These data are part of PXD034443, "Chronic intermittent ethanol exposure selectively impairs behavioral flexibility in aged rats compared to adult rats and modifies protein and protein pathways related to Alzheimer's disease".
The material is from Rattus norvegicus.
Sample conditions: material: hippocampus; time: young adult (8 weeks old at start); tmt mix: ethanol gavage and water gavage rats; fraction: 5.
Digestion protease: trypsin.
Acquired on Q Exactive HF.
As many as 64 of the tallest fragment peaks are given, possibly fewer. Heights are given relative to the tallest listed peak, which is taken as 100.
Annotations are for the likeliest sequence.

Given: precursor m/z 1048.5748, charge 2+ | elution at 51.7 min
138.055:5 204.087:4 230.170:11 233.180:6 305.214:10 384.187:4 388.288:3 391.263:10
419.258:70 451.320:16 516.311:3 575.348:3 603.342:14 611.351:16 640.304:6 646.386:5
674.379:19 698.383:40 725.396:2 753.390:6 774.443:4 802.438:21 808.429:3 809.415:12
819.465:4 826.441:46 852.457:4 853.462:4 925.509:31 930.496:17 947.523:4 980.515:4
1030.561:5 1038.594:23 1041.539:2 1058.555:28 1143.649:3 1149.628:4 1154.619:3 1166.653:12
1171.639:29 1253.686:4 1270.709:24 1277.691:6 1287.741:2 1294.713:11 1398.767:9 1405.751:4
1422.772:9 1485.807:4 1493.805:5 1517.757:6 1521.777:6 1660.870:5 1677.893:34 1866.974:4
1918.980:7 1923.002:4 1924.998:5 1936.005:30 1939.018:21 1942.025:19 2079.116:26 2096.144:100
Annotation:
* 451.32 = y1
* 611.35 = y2
* 698.38 = y3
* 826.44 = y4
* 925.51 = y5
* 1038.59 = y6
* 1166.65 = y7
* 1294.71 = y8
* 1422.77 = y9
* 1493.81 = y10
* 1677.89 = y12
* 419.26 = b1
* 516.31 = b2
* 603.34 = b3
* 674.38 = b4
* 802.44 = b5
* 930.50 = b6
* 1058.56 = b7
* 1171.64 = b8
* 1270.71 = b9
* 1398.77 = b10
* 1485.81 = b11
* 808.43 = y4-H2O
* 809.42 = y4-NH3
* 1149.63 = y7-NH3
* 1277.69 = y8-NH3
* 1405.75 = y9-NH3
* 1660.87 = y12-NH3
* 1041.54 = b7-NH3
* 1154.62 = b8-NH3
* 1253.69 = b9-NH3
* 391.26 = a1
* 575.35 = a3
* 646.39 = a4
* 774.44 = a5
* 1030.56 = a7
* 1143.65 = a8
* 2096.14 = p
* 384.19 = PSAQ internal
* 640.30 = PSAQQQ internal
* 305.21 = cleaved tag
Ranking:
* (+304.21)-NPSAQQQLVQSC(+57.02)K(+304.21)	99%
PTMs: a TMTpro tag on the N-terminus, carbamidomethylation on C12 and a TMTpro tag on K13; Formula: C76[13C]14H152N22[15N]4O28S; Calculated monoisotopic mass: 2095.1341 Da; Precursor mass error: +0.4 ppm; Cleavages seen: 12 of 12; Species: Rattus norvegicus; Measured neutral mass: 2095.135 Da